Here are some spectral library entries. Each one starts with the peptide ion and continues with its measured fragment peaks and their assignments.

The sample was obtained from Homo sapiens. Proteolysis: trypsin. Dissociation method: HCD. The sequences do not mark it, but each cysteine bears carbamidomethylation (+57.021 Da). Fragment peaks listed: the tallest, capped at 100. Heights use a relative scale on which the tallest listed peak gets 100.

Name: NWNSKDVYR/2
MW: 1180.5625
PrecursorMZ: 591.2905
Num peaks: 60
111.219 2
129.103 12
130.066 23
132.081 4
136.076 6 imm Y
142.062 14
159.092 37 imm W
169.077 13
170.061 2
173.129 10
175.120 32 y1
204.714 2
219.180 2
228.548 2
239.082 5
250.905 3
256.108 18
267.078 3
273.136 61 a2
283.120 6 b2-H2O
284.103 23 b2-NH3
288.204 6
294.954 4
301.130 30 b2
303.100 3
304.371 2
314.171 3
321.158 4 y2-NH3
335.881 4
338.184 10 y2
340.694 3 y5²⁺
343.889 2
347.199 2
398.151 2 b3-NH3
432.720 4 y7-NH3²⁺
437.253 49 y3
441.230 12 y7²⁺
441.726 4
485.182 3 b4-NH3
488.067 3
508.261 8
517.253 3
526.254 5
530.749 4
534.266 16 y8²⁺
539.260 20
544.275 3
552.280 46 y4
573.773 3
574.264 3
582.779 19 p-NH3²⁺
680.379 20 y5
704.382 10
767.408 53 y6
769.427 3
863.440 3 y7-H2O
864.423 32 y7-NH3
875.488 3
881.452 100 y7
933.438 3
Conf.: 99%

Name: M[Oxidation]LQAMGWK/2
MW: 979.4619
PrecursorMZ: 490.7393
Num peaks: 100
110.072 6
120.081 4
124.112 5
127.087 12
129.103 20 y1-H2O
130.032 5
130.066 3
130.087 19 y1-NH3
133.086 5
141.102 9
147.113 35 y1
148.043 3
157.097 3
159.092 24 imm W
169.134 45
173.129 13
175.090 12 AM-CO internal
175.119 7
183.113 10
183.149 3
185.093 3
185.165 23
197.129 7 b2-CH4SO
201.124 9
203.085 6 AM internal
212.103 4
213.160 11
214.119 4
214.155 3 LQ-CO internal
216.114 5 GW-CO internal
233.132 100 a2
242.150 3 LQ internal
244.109 6 GW internal
252.134 6
260.085 4
261.127 13 b2
266.162 5
270.145 10
278.151 3
280.129 5
280.166 3
284.172 10
284.198 3
297.156 4
312.178 6
314.117 4
316.166 4 y2-NH3
323.171 7
325.188 11 b3-CH4SO
331.145 3 QAM internal
333.192 16 y2
341.186 3
355.211 7
371.138 4
372.159 3 b3-NH3
375.150 3 MGW internal
389.186 13 b3
390.215 36 y3
391.129 3
396.224 4 b4-CH4SO
400.218 3
418.192 5
422.214 3
425.263 5
446.186 3 AMGW internal
458.740 4 p-CH4SO²⁺
460.223 5 b4
466.245 4
484.253 8
511.234 6
521.255 26 y4
529.230 4
546.251 3
548.288 6
557.230 3
566.295 3
574.243 4 b5-NH3
584.290 4 b6-CH4SO
588.328 5
592.292 45 y5
597.337 8
602.279 3
619.324 3
635.317 3
669.318 3
676.383 3
694.389 27
702.345 16
703.326 42 y6-NH3
720.351 43 y6
730.337 4
766.389 3
770.367 4 b7-CH4SO
781.421 22
799.422 36
833.433 16 y7
843.419 40
850.443 3
868.454 28
971.467 5
Conf.: 99%

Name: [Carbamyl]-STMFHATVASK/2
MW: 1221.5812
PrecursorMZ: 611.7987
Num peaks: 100
120.081 13 imm F
129.102 45 y1-H2O
130.086 33 y1-NH3
131.045 4 b1
143.082 5
147.113 39 y1
157.097 8
161.093 6
171.076 5
171.113 6 VA internal
175.119 4
185.092 5
186.087 5
189.087 6
191.118 39
196.072 12
198.124 4
205.101 10 TM-CO internal
209.103 13 HA internal
212.103 6
214.082 75 b2-H2O
216.134 13 y2-H2O
219.113 30
232.093 19 b2
233.095 78 TM internal
234.145 51 y2
251.122 6
254.150 5 ATV-H2O internal
257.140 7 FH-CO internal
261.090 100
270.145 5
272.161 4 ATV internal
281.113 22
285.135 13 FH internal
287.135 8
287.171 4 y3-H2O
292.141 7 HAT-H2O internal
302.116 10
305.182 26 y3
310.150 7 HAT internal
314.117 8
332.128 60
335.139 6 a3
341.183 3
345.123 14 b3-H2O
352.151 6
356.171 10 FHA internal
357.201 26 y7²⁺
358.208 25
363.134 23 b3
365.193 4
381.226 5
391.209 6
392.168 4
404.250 13 y4
409.217 8 HATV internal
416.177 5 MFH internal
430.735 12 y8²⁺
439.208 4
457.219 8 FHAT internal
476.237 5
478.278 5
480.256 16
496.254 9 y9²⁺
505.298 20 y5
510.204 5 b4
537.774 4 y10-H2O²⁺
538.277 10
556.291 5
558.328 7 y6-H2O
567.294 4
572.288 4
576.258 8
576.335 39 y6
588.260 8
590.294 9
590.803 4
599.336 4
604.258 5
619.268 4 a5
627.326 8
647.260 14 b5
669.322 5
675.298 7
689.314 4
695.385 8 y7-H2O
713.394 47 y7
718.300 14 b6
770.371 4
776.337 7
801.333 12 b7-H2O
819.347 16 b7
857.404 5
860.463 36 y8
900.401 9 b8-H2O
918.426 5
989.461 5
991.501 8 y9
994.467 5
1092.572 4
Conf.: 99%

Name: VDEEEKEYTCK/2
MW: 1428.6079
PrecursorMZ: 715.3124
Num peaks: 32
110.072 30
112.219 17
112.531 16
127.611 18
129.102 89 y1-H2O
130.087 27 y1-NH3
134.028 18
136.949 20
147.113 100 y1
166.451 21
187.108 77 a2
190.855 21
215.103 68 b2
223.505 22
245.077 24 DE internal
259.093 22 EE internal
307.144 91 y2
315.976 21
344.144 43 b3
408.191 69 y3
571.255 43 y4
608.253 25 y9²⁺
608.761 37
665.770 38 y10²⁺
666.279 40
700.296 26 y5
828.387 88 y6
859.361 34 b7
957.438 31 y7
958.425 64
1086.471 64 y8
1183.484 21
Conf.: 99%

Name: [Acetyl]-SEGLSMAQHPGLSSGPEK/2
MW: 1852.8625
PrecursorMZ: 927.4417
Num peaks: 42
110.072 2 imm H
110.730 4
127.015 2
129.104 2 y1-H2O
147.114 2 y1
155.501 2
169.409 2
213.088 5
227.103 3 PE internal
241.083 6 b2-H2O
298.105 41 b3-H2O
299.104 3
316.117 3 b3
373.209 4 y3
383.194 16
430.230 16 y4
455.221 3
480.211 16
506.212 3
516.177 3
517.257 10 y5
604.301 13 y6
611.250 3
700.298 5 b7-H2O
713.336 4 y14²⁺
725.347 11
774.410 14 y8
798.409 4 y16²⁺
853.440 5 y9-H2O
871.455 100 y9
915.388 4
918.437 4 p-H2O²⁺
918.947 6
955.441 5 a9
965.423 4 b9-H2O
983.432 7 b9
990.498 5 y10-H2O
1008.514 18 y10
1119.560 5 y11-NH3
1207.613 7 y12
1326.908 4
1338.636 5 y13
Conf.: 99%